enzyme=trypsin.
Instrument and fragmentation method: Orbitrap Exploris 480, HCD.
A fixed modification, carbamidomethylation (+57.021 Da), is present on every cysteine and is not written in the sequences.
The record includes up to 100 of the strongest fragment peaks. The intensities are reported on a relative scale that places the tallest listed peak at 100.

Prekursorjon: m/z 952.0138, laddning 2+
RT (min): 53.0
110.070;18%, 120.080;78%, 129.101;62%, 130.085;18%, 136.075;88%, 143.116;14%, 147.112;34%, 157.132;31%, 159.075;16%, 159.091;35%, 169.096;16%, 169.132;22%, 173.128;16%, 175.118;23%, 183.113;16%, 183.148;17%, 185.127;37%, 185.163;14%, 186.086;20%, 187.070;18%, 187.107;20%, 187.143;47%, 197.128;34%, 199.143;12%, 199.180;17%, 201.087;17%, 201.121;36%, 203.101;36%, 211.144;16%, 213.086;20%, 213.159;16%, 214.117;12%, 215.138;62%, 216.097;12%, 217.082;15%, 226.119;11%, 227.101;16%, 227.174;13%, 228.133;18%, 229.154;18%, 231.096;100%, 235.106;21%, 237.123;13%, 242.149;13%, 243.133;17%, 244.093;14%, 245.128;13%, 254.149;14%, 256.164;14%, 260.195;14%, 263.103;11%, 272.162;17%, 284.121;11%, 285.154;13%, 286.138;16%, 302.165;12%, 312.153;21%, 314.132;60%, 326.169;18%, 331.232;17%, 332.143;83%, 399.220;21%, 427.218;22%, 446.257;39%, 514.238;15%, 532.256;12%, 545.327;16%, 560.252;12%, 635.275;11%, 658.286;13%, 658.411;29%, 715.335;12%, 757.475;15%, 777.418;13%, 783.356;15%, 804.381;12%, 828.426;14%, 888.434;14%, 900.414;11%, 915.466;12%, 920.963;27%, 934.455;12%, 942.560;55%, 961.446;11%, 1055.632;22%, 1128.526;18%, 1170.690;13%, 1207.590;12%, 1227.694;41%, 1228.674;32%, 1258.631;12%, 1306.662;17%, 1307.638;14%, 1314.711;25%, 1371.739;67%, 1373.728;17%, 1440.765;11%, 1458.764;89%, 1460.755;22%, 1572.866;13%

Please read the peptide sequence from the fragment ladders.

The precursor has m/z 952.0138 and charge 2+, which gives a neutral mass of 1902.013 Da.

y ions: C-terminus first, starting mass water plus a proton (19.018):
y1 147.112: +128.094 = K
y2 260.195: +113.083 = L/I
y3 331.232: +71.037 = A
y4 446.257: +115.025 = D
y5 545.327: +99.070 = V
y6 658.411: +113.084 = L/I
y7 757.475: +99.064 = V
y9 942.560: +185.085 = a gap (could be A + N, or G + Q, in either order)
y10 1055.632: +113.072 = L/I
y12 1227.694: +172.062 = a gap (could be D + G, in either order)
y13 1314.711: +87.017 = S
y14 1371.739: +57.028 = G
y15 1458.764: +87.025 = S
Beyond the last y ion, up to the whole peptide (MH+): 444.26 = a stretch of undetermined residues

b series from the N-terminal end, starting value H+ (1.007):
b2 231.096: +230.089 = a gap (could be E + T, in either order)
b3 332.143: +101.047 = T
b5 532.256: +200.113 = a gap (could be L/I + S, or T + V, in either order)
b 961.446: +429.190 = a stretch of undetermined residues

Given the precursor mass, the b ion at 332.143 and the y ion at 1458.764 break bonds that are 113.12 apart: L/I

Reading, N- to C-terminus: [230.089 Da]TLSGS[172.062 Da]L[185.085 Da]VLVDALK (unresolved stretches are given as masses). L stands for leucine or isoleucine, which have the same mass.

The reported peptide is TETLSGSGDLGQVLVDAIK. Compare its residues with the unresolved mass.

230.089 = TE (calculated 230.090)
172.062 = GD (calculated 172.048)
185.085 = GQ (calculated 185.080)
Calculated mass 1901.995 Da; observed 1902.013 Da.

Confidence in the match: fairly high
Fragment ions: 129.101: y1-H2O; 130.085: y1-NH3; 147.112: y1; 203.101: a2; 213.086: b2-H2O; 231.096: b2; 260.195: y2; 285.154: internal-GQV; 286.138: internal-GDL; 314.132: b3-H2O; 331.232: y3; 332.143: b3; 399.220: internal-LVDA; 427.218: b4-H2O; 446.257: y4; 514.238: b5-H2O; 532.256: b5; 545.327: y5; 658.411: y6; 757.475: y7; 777.418: y16-H2O²⁺; 828.426: y17-NH3²⁺; 942.560: y9; 961.446: b10; 1055.632: y10; 1128.526: b12-H2O; 1227.694: y12; 1314.711: y13; 1371.739: y14; 1440.765: y15-H2O; 1458.764: y15